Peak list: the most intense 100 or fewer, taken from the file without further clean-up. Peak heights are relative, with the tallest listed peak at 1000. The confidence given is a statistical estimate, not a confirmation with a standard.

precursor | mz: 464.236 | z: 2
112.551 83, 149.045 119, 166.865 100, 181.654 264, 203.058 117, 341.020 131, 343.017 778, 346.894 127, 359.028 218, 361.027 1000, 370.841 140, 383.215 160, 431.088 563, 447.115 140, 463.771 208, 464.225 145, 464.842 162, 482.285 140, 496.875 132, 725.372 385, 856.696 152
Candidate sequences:
1. TTDQVHAR (confidence 0.90)
Mods: none; Calculated mass: 926.4570 Da; Bonds covered: 3 of 7; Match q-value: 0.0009; Protein match: Conserved protein (Rv1322A, L7N6B1); Taxon: Mycobacterium tuberculosis; Neutral mass: 926.457 Da; Order not fixed by the main ion series: D3-Q4, H6-R8
Peaks accounted for: 383.215 y3; 482.285 y4; 725.372 y6

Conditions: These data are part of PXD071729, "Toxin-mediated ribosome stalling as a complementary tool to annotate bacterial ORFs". The analysed material came from Mycobacterium tuberculosis H37Rv. Enzymatic digestion was performed using trypsin. Mass spectrometer: Orbitrap Eclipse.